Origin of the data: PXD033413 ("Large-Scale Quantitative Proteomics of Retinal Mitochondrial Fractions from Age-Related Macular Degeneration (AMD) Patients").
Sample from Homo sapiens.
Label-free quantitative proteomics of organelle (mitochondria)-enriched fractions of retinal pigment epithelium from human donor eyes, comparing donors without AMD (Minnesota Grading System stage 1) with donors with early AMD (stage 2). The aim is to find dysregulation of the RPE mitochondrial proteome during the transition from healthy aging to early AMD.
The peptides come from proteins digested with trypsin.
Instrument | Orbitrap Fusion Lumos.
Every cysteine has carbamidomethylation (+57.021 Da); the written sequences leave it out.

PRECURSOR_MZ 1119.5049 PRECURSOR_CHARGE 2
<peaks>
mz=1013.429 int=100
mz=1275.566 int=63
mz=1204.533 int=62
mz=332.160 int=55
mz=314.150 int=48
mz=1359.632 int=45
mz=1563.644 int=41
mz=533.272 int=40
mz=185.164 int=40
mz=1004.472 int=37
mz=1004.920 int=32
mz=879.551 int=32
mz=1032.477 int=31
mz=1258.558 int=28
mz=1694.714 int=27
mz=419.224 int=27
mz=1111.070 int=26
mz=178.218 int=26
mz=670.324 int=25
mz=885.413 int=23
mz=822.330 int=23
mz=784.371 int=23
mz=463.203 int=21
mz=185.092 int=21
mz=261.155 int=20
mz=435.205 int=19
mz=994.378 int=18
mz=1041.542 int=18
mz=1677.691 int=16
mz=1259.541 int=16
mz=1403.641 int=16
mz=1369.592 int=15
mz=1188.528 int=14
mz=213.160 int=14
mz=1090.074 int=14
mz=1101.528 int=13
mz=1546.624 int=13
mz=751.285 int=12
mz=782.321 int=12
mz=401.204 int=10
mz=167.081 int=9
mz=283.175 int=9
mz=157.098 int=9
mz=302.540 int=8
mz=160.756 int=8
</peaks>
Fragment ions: [(261.155, "y3"), (419.224, "y5"), (533.272, "y6"), (670.324, "y7"), (784.371, "y8"), (885.413, "y9"), (1032.477, "y10"), (1204.533, "y12"), (1275.566, "y13"), (1403.641, "y14"), (1563.644, "y15"), (782.321, "y15 2+"), (1694.714, "y16"), (1013.429, "y19 2+"), (213.160, "b2"), (1258.558, "y13-NH3"), (1546.624, "y15-NH3"), (1677.691, "y16-NH3"), (1004.920, "y19-NH3 2+"), (1188.528, "b11-H2O"), (185.164, "a2"), (157.098, "int PS-CO"), (167.081, "int PS-H2O"), (185.092, "int PS"), (314.150, "int PSF-H2O"), (332.160, "int PSF"), (463.203, "int PSFM"), (751.285, "int PSFMCQ")]
Top candidate: VIPSFMCQAGDFTNHNGTGGK
Probability correct: 99%
Elemental formula: C95H144N28O31S2; Calculated mass: 2236.9994 Da; Intensity explained: 71%; Bonds covered: 13 of 20; Observed mass: 2236.995 Da